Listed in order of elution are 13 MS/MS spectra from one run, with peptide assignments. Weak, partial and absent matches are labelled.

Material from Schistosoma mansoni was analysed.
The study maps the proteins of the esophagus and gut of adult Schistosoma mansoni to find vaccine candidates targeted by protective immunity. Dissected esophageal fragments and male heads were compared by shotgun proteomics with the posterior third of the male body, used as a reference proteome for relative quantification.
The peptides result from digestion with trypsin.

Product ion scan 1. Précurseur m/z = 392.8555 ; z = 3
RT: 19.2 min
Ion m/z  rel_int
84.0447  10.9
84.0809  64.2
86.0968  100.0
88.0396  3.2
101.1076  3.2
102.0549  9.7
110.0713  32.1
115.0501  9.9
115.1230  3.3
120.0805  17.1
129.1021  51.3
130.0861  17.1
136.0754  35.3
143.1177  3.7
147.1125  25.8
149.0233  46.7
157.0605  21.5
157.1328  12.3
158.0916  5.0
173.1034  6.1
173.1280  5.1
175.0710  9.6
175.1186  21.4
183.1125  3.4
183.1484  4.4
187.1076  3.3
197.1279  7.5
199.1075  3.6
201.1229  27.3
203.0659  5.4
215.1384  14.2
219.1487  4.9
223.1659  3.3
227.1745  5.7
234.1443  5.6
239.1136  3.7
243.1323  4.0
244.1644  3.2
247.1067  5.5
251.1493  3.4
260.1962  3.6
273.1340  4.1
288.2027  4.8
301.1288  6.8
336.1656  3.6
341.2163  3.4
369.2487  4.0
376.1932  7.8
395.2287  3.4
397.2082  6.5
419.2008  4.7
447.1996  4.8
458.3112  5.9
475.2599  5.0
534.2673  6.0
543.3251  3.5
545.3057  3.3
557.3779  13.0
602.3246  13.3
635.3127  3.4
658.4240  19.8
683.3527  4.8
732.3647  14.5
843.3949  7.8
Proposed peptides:
* SDIEPTHYSK - firm
Modifications: none | Elemental formula: C51H77N13O19 | Theoretical neutral mass: 1175.5459 Da | Cleavages seen: 7 of 9 | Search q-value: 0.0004
Fragment annotation:
86.0968: imm L/I
84.0809: imm K-NH3
129.1021: y(1)-H2O
136.0754: imm Y
110.0713: imm H
147.1125: y(1)
130.0861: y(1)-NH3
732.3647: y(6)
84.0447: imm E-H2O
102.0549: imm E
175.0710: a(2)
843.3949: y(7)-H2O
397.2082: y(3)
534.2673: y(4)
234.1443: y(2)
203.0659: b(2)
199.1075: y(3)²⁺
336.1656: internal PTH
635.3127: y(5)
88.0396: imm D
101.1076: imm K

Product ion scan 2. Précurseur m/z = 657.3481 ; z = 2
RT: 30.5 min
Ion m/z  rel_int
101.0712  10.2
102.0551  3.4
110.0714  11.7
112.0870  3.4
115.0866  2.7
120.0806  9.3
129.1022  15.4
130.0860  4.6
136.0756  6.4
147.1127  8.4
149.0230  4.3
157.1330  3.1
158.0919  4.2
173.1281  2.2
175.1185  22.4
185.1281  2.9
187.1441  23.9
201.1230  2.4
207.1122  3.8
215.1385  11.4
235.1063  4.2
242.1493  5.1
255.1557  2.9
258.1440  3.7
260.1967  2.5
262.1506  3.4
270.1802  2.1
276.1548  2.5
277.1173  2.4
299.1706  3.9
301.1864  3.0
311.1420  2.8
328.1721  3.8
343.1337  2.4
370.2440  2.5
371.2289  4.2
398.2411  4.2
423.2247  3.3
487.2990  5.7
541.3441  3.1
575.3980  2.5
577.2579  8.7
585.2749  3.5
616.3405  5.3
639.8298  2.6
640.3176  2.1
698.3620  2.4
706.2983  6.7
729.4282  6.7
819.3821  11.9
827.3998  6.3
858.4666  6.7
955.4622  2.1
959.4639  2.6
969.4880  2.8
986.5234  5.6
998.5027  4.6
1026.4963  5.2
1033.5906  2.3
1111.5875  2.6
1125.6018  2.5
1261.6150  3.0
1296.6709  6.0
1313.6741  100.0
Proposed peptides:
* GNRQEIEQAIR - firm
Modifications: none | Elemental formula: C53H92N20O19 | Theoretical neutral mass: 1312.6848 Da | Cleavages seen: 8 of 10 | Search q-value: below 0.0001
Fragment annotation:
175.1185: y(1)
101.0712: imm Q
729.4282: y(6)
858.4666: y(7)
827.3998: b(7)
487.2990: y(4)
986.5234: y(8)
616.3405: y(5)
1026.4963: b(9)
998.5027: a(9)
158.0919: y(1)-NH3
328.1721: b(3)
585.2749: b(5)
112.0870: imm R-NH3
102.0551: imm E
969.4880: y(8)-NH3
311.1420: b(3)-NH3
1125.6018: y(9)-NH3
698.3620: b(6)
955.4622: b(8)

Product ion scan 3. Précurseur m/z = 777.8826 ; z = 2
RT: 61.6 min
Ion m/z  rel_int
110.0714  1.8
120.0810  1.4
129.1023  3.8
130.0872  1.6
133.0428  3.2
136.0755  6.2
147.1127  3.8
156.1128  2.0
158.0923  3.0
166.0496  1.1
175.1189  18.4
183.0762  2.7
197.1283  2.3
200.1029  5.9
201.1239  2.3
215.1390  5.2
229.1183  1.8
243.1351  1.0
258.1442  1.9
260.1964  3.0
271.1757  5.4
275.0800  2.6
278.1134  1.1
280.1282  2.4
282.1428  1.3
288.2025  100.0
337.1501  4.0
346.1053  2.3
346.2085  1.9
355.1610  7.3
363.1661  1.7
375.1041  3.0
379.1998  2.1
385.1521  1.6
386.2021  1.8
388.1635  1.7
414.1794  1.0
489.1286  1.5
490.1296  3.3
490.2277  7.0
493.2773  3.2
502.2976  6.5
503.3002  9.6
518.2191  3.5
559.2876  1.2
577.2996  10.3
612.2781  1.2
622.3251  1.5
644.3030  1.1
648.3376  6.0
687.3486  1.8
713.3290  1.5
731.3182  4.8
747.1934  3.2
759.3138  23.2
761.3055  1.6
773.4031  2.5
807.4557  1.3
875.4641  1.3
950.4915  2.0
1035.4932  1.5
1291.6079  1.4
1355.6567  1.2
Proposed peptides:
* AQYNQSQLEFAQK - good
Modifications: none | Elemental formula: C68H103N19O23 | Theoretical neutral mass: 1553.7474 Da | Cleavages seen: 7 of 12 | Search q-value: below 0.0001
Fragment annotation:
136.0755: imm Y
200.1029: b(2)
147.1127: y(1)
129.1023: y(1)-H2O
493.2773: y(4)
183.0762: b(2)-NH3
950.4915: y(8)
258.1442: y(2)-NH3
346.2085: y(3)
363.1661: b(3)
130.0872: y(1)-NH3
622.3251: y(5)
120.0810: imm F
1355.6567: y(11)

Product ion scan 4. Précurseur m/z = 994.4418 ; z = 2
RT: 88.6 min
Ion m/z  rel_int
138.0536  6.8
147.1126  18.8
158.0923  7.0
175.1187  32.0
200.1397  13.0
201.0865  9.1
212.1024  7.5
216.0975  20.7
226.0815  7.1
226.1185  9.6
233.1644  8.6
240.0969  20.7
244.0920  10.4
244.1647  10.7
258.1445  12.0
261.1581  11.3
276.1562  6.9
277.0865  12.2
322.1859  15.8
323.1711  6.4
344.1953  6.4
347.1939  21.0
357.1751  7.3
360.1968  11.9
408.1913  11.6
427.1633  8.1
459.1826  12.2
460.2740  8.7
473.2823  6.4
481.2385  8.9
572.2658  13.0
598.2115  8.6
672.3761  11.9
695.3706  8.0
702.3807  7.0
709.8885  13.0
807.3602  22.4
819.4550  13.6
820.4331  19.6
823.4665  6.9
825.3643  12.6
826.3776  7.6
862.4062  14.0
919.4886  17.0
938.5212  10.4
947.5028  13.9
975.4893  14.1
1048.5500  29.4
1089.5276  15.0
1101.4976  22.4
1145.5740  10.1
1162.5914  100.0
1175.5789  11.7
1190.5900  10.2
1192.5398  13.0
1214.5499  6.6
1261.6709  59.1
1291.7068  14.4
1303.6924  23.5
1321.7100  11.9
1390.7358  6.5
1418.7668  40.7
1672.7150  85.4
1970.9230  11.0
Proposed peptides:
* IFM(ox)EM(ox)NTNLC(cam)NQLAEK - good
Modifications: oxidation on M3, oxidation on M5 and carbamidomethylation on C10 | Elemental formula: C82H134N22O29S3 | Theoretical neutral mass: 1986.8849 Da | Cleavages seen: 11 of 15 | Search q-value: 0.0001
Fragment annotation:
347.1939: y(3)
147.1126: y(1)
1089.5276: y(9)
975.4893: y(8)
862.4062: y(7)
258.1445: y(2)-H2O
408.1913: b(3)
261.1581: b(2)
1190.5900: y(10)
460.2740: y(4)
233.1644: a(2)
702.3807: y(6)
276.1562: y(2)
344.1953: b(3)-CH4SO

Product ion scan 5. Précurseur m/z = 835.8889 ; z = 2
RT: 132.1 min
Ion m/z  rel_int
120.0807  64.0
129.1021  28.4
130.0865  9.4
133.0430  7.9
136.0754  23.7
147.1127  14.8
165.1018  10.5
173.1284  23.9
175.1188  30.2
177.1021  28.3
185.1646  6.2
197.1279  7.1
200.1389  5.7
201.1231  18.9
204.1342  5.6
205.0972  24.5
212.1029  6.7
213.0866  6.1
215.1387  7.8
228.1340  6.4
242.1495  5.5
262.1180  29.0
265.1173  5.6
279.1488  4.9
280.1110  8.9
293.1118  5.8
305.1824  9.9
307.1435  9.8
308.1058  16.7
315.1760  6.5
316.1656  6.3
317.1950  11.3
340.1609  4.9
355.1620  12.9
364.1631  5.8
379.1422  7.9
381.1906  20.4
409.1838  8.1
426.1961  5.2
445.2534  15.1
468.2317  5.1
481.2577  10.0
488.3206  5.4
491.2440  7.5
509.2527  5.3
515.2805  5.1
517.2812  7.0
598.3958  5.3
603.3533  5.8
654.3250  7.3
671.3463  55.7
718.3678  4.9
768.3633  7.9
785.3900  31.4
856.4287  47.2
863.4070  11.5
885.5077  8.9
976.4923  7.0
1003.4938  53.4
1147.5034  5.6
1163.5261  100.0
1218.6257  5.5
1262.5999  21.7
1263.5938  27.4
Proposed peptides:
* GFGFVC(cam)FANPEQAAR - firm
Modifications: carbamidomethylation on C6 | Elemental formula: C75H107N21O21S | Theoretical neutral mass: 1669.7671 Da | Cleavages seen: 11 of 14 | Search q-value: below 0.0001
Fragment annotation:
1163.5261: y(10)
120.0807: imm F
671.3463: y(6)
1003.4938: y(9)
856.4287: y(8)
785.3900: y(7)
175.1188: y(1)
262.1180: b(3)
177.1021: a(2)
1263.5938: y(11)+i
205.0972: b(2)
1262.5999: y(11)
381.1906: a(4)
308.1058: internal C(cam)F
445.2534: y(4)
355.1620: internal PEQ
317.1950: y(3)
280.1110: internal C(cam)F-CO
409.1838: b(4)
768.3633: y(7)-NH3
133.0430: imm C(cam)
379.1422: internal C(cam)FA
654.3250: y(6)-NH3
212.1029: internal NP
426.1961: internal PEQA

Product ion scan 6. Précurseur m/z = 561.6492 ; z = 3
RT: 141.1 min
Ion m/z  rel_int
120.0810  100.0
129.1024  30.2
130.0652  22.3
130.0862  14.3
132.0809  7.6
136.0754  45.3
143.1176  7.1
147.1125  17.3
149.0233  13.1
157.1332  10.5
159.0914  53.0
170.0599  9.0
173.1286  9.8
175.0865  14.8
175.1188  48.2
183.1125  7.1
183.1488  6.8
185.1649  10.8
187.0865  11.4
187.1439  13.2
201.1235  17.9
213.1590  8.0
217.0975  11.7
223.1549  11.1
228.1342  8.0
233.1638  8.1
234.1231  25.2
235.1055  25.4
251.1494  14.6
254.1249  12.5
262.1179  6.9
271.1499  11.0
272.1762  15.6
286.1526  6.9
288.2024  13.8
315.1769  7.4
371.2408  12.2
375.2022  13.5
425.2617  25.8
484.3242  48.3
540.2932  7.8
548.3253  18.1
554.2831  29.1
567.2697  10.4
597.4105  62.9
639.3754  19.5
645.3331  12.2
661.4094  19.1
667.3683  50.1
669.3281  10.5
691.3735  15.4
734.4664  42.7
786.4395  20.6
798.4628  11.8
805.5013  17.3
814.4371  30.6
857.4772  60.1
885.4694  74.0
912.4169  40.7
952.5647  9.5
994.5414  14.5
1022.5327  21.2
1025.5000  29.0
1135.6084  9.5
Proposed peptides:
* NRPWLFAHLLM(ox)IR - firm
Modifications: oxidation on M11 | Elemental formula: C79H123N23O16S | Theoretical neutral mass: 1681.9239 Da | Cleavages seen: 9 of 12 | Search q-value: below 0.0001
Fragment annotation:
120.0810: imm F
885.4694: b(7)
597.4105: y(5)-CH4SO
857.4772: a(7)
159.0914: imm W
667.3683: b(5)
484.3242: y(4)-CH4SO
175.1188: y(1)
734.4664: y(6)-CH4SO
814.4371: b(6)
554.2831: b(4)
1022.5327: b(8)
786.4395: a(6)
639.3754: a(5)
661.4094: y(5)
548.3253: y(4)
805.5013: y(7)-CH4SO
994.5414: a(8)
288.2024: y(2)
254.1249: b(2)-NH3
371.2408: y(3)-CH4SO
798.4628: y(6)
271.1499: b(2)
1135.6084: b(9)
Probably co-isolated: NFLVWINEEDHIR (3+), giving b(2) 262.1179, b(3) 375.2022, y(3) 425.2617, y(5) 669.3281, y(7) 912.4169, y(8) 1025.5000

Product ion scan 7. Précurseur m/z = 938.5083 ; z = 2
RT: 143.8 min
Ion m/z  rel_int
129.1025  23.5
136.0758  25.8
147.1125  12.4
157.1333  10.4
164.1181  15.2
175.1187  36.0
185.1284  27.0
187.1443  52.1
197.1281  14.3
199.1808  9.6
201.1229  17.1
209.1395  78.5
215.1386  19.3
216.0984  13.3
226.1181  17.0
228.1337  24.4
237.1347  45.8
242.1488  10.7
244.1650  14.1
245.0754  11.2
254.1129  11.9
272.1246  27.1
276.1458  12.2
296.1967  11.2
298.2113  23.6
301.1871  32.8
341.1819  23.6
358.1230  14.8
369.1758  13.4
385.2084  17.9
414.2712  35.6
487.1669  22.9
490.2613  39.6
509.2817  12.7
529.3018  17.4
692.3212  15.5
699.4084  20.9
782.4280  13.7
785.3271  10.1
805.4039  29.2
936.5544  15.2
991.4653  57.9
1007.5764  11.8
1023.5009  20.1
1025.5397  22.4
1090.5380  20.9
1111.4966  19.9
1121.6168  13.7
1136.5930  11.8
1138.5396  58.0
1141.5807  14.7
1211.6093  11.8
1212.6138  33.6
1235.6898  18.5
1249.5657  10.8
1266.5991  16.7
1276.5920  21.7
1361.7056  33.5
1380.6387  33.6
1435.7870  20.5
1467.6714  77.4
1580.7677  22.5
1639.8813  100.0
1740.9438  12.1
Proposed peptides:
* HVGFSINNATFSTLVLR - good
Modifications: none | Elemental formula: C85H134N24O24 | Theoretical neutral mass: 1875.0003 Da | Cleavages seen: 7 of 16 | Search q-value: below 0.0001
Fragment annotation:
1639.8813: y(15)
209.1395: a(2)
237.1347: b(2)
175.1187: y(1)
1435.7870: y(13)
1023.5009: b(10)-H2O
1235.6898: y(11)
936.5544: y(8)
1121.6168: y(10)
276.1458: b(3)-H2O
1007.5764: y(9)

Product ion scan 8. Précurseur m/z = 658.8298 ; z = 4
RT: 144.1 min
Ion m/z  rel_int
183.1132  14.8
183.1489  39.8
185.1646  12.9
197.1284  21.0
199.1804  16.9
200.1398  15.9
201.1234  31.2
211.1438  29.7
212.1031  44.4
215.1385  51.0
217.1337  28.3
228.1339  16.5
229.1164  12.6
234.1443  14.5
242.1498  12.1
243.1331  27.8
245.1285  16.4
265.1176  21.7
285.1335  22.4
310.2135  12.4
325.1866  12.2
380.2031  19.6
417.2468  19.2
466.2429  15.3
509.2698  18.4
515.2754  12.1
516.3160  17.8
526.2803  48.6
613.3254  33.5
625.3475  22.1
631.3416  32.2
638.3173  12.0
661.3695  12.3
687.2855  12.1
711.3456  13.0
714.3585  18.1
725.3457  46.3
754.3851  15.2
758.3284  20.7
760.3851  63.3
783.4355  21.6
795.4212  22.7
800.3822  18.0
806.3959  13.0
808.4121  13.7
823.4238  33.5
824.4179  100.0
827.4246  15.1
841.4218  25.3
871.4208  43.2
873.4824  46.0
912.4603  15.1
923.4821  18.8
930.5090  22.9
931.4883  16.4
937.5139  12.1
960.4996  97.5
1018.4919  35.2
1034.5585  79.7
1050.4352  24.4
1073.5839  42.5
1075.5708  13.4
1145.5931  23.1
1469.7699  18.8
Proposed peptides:
* YEGKDDNLDLPNLSQFGLHELSK - good
Modifications: none | Elemental formula: C116H178N30O40 | Theoretical neutral mass: 2631.2817 Da | Cleavages seen: 7 of 22 | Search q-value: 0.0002
Fragment annotation:
613.3254: y(5)
1050.4352: b(9)
1145.5931: y(10)
930.5090: y(8)
265.1176: a(2)
783.4355: y(7)
1469.7699: y(13)
800.3822: b(21)³⁺
234.1443: y(2)

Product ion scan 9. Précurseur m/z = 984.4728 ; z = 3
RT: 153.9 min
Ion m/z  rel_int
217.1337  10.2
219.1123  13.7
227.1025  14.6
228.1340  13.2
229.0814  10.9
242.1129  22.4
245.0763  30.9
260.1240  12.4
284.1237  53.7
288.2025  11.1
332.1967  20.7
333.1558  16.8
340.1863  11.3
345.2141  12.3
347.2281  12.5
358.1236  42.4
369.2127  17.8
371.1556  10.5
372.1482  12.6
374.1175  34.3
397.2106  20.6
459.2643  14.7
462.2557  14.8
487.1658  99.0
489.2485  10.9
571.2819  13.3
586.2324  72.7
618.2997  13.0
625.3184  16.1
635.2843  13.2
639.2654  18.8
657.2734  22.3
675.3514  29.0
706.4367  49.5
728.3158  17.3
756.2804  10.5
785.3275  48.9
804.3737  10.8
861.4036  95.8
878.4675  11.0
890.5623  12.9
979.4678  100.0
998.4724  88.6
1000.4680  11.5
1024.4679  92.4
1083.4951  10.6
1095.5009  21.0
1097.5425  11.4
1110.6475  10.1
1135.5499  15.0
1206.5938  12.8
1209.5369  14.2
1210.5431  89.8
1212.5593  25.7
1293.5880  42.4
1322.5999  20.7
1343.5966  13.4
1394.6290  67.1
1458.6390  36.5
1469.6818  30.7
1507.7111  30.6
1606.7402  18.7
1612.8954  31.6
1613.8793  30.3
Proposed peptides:
* AIFANIDQQSGTVHFLDDPEQYDSIK - good
Modifications: none | Elemental formula: C131H195N33O45 | Theoretical neutral mass: 2950.3985 Da | Cleavages seen: 9 of 25 | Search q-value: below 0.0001
Fragment annotation:
979.4678: y(8)
1394.6290: b(25)-NH3²⁺
1469.6818: y(12)
1095.5009: y(19)-NH3²⁺
1322.5999: y(11)
332.1967: b(3)
1606.7402: y(13)
625.3184: y(5)
462.2557: y(4)
1209.5369: y(10)
347.2281: y(3)

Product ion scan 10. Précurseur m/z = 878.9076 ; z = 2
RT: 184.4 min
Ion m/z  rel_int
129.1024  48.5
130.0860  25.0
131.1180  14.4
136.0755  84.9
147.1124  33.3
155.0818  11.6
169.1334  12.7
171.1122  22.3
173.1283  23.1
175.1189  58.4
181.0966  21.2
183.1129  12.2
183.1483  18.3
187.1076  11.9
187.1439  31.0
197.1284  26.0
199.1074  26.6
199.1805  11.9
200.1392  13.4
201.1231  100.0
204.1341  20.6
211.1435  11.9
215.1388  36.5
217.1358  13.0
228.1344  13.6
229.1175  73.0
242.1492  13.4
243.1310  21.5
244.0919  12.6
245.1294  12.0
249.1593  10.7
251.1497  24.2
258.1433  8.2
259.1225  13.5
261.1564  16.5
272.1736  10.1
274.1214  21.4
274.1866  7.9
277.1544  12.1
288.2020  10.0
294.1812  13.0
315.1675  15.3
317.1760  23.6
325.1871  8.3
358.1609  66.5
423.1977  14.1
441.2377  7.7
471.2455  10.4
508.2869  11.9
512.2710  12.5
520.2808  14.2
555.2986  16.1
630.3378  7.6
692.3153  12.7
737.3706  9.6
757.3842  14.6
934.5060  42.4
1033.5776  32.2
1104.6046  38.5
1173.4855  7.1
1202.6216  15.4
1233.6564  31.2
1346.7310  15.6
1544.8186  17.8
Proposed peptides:
* DLEIIYDDMELEMK - good
Modifications: none | Elemental formula: C76H121N15O28S2 | Theoretical neutral mass: 1755.7947 Da | Cleavages seen: 6 of 13 | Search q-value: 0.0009
Fragment annotation:
201.1231: a(2)
136.0755: imm Y
229.1175: b(2)
358.1609: b(3)
129.1024: y(1)-H2O
147.1124: y(1)
130.0860: y(1)-NH3
520.2808: y(4)
471.2455: b(4)
1173.4855: y(9)

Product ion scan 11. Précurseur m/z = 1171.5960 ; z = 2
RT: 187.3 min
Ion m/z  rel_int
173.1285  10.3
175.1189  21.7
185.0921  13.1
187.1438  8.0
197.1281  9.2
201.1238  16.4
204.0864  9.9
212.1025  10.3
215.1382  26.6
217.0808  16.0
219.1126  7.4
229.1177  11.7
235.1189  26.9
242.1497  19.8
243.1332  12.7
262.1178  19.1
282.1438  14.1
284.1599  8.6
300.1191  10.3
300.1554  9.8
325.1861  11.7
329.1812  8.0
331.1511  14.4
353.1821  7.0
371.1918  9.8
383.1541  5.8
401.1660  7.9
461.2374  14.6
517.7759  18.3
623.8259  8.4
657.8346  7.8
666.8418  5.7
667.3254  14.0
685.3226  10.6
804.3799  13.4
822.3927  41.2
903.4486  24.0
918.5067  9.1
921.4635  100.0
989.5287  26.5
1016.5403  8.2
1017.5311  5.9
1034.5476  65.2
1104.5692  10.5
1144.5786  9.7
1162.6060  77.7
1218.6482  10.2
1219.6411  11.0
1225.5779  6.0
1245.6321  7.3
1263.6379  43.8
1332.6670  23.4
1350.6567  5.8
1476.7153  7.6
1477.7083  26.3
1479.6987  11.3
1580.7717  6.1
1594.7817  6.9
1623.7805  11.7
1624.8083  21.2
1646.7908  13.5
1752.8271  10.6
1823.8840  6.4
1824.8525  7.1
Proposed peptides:
* HPNLC(cam)TVVLQTSETTVTLIES - good
Modifications: carbamidomethylation on C5 | Elemental formula: C100H168N26O36S | Theoretical neutral mass: 2341.1835 Da | Cleavages seen: 7 of 20 | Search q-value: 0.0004
Fragment annotation:
921.4635: b(8)
1162.6060: b(10)
1034.5476: b(9)
1263.6379: b(11)
822.3927: b(7)
235.1189: b(2)
215.1382: internal TL
903.4486: b(8)-H2O
1332.6670: b(12)-H2O
242.1497: internal LQ
201.1238: internal TV
217.0808: y(2)-H2O
331.1511: b(3)-H2O
667.3254: b(12)-NH3²⁺
804.3799: b(7)-H2O
243.1332: internal IE
325.1861: internal PNL
212.1025: internal PN
173.1285: internal TV-CO
1144.5786: b(10)-H2O
197.1281: internal TL-H2O
623.8259: b(11)-NH3²⁺
1016.5403: b(9)-H2O
187.1438: internal TL-CO
1245.6321: b(11)-H2O
1580.7717: b(14)
1017.5311: b(9)-NH3
666.8418: b(12)-H2O²⁺

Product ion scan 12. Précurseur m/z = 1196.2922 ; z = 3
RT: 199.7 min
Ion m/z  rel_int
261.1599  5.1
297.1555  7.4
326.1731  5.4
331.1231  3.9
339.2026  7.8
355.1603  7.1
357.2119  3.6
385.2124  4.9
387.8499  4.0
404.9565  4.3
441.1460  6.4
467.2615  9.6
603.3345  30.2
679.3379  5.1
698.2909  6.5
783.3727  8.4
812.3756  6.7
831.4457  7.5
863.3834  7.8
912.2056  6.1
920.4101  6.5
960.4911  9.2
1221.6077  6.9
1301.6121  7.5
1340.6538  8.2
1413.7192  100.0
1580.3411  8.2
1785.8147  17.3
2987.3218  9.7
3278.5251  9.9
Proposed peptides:
* LKDPLLYQLPLQQTEYMVPEQVEDILNQTK - tentative
Fragment annotation:
1413.7192: y(12)
603.3345: y(5)
960.4911: y(8)
339.2026: b(3)-H2O
831.4457: y(7)
355.1603: internal PEQ
698.2909: internal PEQVED
357.2119: b(3)

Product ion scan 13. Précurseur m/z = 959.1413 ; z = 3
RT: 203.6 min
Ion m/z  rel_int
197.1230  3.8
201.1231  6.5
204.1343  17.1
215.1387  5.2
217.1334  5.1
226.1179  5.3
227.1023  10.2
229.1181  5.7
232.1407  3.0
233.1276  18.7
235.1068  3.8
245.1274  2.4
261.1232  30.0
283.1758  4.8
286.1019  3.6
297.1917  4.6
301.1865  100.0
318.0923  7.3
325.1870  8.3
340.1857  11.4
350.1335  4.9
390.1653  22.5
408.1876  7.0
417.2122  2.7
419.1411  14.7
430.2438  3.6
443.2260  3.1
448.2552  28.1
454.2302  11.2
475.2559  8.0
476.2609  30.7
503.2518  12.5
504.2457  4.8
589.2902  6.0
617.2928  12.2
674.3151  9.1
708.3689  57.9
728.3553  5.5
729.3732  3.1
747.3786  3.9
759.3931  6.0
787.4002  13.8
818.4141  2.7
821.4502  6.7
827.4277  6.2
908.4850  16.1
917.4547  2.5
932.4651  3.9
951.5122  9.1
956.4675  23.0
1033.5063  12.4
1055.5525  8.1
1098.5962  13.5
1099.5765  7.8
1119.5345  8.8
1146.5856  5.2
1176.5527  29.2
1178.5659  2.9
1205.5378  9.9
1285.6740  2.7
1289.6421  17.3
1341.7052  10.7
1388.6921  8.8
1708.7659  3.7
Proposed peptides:
* YPEIPGAVEYGITSDDLFSLPYFPGK - firm
Modifications: none | Elemental formula: C137H195N27O41 | Theoretical neutral mass: 2874.4004 Da | Cleavages seen: 16 of 25 | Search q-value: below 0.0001
Fragment annotation:
301.1865: y(3)
708.3689: y(6)
261.1232: b(2)
1176.5527: b(11)
448.2552: y(4)
956.4675: b(9)
390.1653: b(3)
233.1276: a(2)
1289.6421: b(12)
204.1343: y(2)
908.4850: y(8)
419.1411: internal TSDD
503.2518: b(4)
617.2928: internal PGAVEY
340.1857: internal PEI
454.2302: internal PGAVE
227.1023: internal PE
1119.5345: b(10)
325.1870: internal PGAV
1055.5525: y(9)
475.2559: a(4)
318.0923: internal SDD
408.1876: internal PYF
821.4502: y(7)
201.1231: internal SL
827.4277: b(8)
229.1181: internal VE
728.3553: b(7)
226.1179: internal PGA
215.1387: internal IT
217.1334: internal FP-CO
350.1335: internal EYG
283.1758: y(3)-H2O
235.1068: internal FS
430.2438: y(4)-H2O
1178.5659: y(22)-NH3²⁺
245.1274: internal FP